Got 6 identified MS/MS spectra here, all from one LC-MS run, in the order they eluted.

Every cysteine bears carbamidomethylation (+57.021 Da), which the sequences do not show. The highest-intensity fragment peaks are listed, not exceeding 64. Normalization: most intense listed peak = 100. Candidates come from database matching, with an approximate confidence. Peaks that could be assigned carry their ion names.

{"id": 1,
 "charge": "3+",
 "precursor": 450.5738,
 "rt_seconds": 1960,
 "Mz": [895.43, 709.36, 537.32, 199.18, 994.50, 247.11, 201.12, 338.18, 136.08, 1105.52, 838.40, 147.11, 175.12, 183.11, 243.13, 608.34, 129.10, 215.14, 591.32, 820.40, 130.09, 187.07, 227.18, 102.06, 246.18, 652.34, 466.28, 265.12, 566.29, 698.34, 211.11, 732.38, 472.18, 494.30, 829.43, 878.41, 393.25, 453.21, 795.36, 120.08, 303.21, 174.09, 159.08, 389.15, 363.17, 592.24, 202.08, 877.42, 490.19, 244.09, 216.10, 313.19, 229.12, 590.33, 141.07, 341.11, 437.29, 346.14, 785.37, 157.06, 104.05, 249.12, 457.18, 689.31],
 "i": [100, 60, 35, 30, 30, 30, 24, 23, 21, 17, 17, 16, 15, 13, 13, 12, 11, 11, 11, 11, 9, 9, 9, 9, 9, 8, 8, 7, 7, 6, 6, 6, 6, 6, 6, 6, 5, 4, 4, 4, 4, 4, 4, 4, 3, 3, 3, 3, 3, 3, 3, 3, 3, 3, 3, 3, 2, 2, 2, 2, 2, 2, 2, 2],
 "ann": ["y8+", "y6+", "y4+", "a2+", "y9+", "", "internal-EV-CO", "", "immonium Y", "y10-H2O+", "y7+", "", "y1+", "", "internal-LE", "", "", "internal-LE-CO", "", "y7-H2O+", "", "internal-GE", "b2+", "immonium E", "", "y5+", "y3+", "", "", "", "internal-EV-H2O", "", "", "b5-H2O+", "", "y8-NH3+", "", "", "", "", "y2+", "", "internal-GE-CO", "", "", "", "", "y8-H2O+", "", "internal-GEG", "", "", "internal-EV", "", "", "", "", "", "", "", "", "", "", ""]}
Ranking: {"ILEVGEGDAYKR": "99%"}
Monoisotopic mass: 1348.6987 Da
Backbone bonds with an ion: 10 of 11
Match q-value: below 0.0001

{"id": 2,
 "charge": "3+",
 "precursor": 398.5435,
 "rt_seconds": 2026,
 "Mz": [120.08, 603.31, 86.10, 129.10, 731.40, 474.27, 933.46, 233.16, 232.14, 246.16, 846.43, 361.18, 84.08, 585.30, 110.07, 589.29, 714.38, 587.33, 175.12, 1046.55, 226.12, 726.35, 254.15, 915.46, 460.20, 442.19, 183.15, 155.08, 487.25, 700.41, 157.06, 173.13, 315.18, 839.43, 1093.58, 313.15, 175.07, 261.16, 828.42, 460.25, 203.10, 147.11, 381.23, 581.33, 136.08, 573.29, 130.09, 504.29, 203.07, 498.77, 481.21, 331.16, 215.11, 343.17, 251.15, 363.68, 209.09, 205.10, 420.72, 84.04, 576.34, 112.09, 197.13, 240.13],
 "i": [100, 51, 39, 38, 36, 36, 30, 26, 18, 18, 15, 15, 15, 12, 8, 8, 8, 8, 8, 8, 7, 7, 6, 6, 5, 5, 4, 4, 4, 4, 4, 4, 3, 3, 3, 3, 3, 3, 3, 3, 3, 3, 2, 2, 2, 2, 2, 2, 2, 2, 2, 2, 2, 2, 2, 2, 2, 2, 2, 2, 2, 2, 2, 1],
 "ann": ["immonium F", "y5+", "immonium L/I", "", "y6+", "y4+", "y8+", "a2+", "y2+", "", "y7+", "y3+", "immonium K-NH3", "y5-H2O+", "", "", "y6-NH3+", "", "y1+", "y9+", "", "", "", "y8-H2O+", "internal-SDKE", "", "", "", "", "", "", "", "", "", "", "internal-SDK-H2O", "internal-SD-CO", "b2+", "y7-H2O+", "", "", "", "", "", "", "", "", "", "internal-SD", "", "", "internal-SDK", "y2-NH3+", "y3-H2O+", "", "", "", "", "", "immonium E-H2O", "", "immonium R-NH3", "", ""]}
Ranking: {"FLSDKELEGR": "99%"}
Monoisotopic mass: 1192.6088 Da
Backbone bonds with an ion: 9 of 9
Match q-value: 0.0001

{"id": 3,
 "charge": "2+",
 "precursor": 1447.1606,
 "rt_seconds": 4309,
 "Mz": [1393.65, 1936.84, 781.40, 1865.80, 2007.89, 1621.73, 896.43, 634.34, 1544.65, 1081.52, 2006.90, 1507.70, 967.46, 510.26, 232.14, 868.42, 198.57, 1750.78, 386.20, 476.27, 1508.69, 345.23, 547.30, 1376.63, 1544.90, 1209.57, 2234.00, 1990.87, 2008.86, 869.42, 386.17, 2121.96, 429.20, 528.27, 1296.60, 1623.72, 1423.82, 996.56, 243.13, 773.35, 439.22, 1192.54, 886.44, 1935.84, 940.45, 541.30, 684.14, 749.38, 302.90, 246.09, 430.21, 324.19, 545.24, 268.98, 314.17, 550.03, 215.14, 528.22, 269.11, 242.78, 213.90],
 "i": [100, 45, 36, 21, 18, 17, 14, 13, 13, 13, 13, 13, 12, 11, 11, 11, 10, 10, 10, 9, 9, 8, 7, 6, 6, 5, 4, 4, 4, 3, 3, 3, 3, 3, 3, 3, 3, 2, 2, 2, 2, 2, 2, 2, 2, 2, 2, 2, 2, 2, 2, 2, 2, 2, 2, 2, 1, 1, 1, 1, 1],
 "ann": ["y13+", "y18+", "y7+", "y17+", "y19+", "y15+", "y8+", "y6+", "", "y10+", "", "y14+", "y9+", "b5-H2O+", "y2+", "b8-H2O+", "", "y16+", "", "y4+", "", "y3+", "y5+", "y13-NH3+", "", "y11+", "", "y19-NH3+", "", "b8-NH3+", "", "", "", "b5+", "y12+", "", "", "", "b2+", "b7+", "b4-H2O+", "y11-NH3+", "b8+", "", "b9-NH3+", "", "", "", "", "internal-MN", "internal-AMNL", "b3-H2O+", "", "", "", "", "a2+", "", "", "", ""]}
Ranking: {"ELVDAMNLAADENNPSQNADFSAMLGR": "99%"}
Monoisotopic mass: 2892.3018 Da
Backbone bonds with an ion: 21 of 26
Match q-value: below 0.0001

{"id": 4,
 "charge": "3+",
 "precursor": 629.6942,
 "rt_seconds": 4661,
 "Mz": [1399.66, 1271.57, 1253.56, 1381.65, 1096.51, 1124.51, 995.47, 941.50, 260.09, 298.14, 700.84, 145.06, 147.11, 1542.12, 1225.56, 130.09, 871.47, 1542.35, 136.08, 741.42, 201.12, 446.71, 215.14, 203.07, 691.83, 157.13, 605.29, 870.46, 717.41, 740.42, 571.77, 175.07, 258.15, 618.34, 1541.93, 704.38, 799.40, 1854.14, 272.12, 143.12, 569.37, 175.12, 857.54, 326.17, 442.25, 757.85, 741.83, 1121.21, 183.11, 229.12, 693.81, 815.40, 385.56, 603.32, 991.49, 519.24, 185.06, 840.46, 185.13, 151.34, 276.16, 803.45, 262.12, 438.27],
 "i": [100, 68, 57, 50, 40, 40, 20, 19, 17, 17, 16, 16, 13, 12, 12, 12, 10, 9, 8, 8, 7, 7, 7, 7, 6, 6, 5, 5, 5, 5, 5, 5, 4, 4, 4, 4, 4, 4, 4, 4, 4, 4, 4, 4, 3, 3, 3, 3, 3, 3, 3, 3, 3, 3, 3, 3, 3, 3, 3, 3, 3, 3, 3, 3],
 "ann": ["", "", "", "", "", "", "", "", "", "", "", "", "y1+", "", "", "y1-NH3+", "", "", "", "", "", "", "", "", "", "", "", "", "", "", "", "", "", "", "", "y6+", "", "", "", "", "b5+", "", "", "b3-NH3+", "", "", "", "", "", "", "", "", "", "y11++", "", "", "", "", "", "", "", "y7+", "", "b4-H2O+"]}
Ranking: {"IQTIIILDSSVDLESLK": "90%"}
Monoisotopic mass: 1886.0612 Da
Backbone bonds with an ion: 5 of 16
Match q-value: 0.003

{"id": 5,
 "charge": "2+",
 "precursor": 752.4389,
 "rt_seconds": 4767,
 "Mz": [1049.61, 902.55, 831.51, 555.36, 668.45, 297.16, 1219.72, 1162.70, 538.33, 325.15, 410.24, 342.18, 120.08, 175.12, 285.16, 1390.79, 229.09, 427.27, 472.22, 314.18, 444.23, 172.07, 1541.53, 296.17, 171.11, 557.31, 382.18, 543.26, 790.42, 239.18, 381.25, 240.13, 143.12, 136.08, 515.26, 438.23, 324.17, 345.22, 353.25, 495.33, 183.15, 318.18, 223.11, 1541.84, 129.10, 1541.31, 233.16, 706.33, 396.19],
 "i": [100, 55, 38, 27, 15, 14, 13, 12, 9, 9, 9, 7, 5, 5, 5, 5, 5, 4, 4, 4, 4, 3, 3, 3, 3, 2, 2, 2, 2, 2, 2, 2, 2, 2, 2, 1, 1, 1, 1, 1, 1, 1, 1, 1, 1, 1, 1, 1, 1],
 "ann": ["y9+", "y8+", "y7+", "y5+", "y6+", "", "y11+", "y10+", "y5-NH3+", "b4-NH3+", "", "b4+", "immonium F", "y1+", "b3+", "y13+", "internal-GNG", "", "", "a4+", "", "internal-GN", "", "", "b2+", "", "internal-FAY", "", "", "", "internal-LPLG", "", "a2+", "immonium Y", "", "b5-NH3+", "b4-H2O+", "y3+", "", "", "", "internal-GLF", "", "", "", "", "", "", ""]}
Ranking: {"IGNGLFAYLPLGLR": "99%"}
Monoisotopic mass: 1502.8609 Da
Backbone bonds with an ion: 11 of 13
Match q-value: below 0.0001

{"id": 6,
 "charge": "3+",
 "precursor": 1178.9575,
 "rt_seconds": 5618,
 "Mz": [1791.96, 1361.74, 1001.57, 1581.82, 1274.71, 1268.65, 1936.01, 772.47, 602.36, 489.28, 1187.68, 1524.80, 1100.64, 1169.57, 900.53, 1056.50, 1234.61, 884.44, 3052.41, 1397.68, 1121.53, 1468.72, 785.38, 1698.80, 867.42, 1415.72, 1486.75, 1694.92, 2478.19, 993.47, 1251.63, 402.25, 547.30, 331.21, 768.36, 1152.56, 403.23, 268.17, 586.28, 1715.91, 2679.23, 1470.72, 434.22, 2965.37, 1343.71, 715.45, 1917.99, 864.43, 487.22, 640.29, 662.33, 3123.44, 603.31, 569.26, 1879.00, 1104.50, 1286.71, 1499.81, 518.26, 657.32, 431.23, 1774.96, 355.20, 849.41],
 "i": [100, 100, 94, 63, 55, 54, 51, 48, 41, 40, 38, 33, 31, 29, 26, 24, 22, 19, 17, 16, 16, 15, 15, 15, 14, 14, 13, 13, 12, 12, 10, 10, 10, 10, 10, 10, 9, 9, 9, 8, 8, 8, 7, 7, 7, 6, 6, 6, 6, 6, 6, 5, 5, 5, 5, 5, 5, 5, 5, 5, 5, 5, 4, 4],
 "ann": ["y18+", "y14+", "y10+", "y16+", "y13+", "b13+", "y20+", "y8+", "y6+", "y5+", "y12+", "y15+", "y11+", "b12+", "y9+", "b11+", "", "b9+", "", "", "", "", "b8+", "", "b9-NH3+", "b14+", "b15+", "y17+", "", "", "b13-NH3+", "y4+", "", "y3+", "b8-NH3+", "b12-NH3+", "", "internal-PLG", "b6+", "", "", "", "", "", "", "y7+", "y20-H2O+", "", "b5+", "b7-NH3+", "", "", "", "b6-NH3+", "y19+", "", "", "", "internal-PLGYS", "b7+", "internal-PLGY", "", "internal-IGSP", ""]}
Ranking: {"LGNSDVAQVGDIVFAIGSPLGYSSSVTQGIISAVGR": "99%"}
Monoisotopic mass: 3533.8366 Da
Backbone bonds with an ion: 28 of 35
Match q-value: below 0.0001

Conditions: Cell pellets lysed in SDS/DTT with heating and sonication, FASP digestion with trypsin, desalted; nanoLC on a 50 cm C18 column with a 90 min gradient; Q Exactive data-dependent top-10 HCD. The sample: organism: Treponema phagedenis; material: cell pellet. The proteins were cleaved with trypsin. The instrument used was Q Exactive.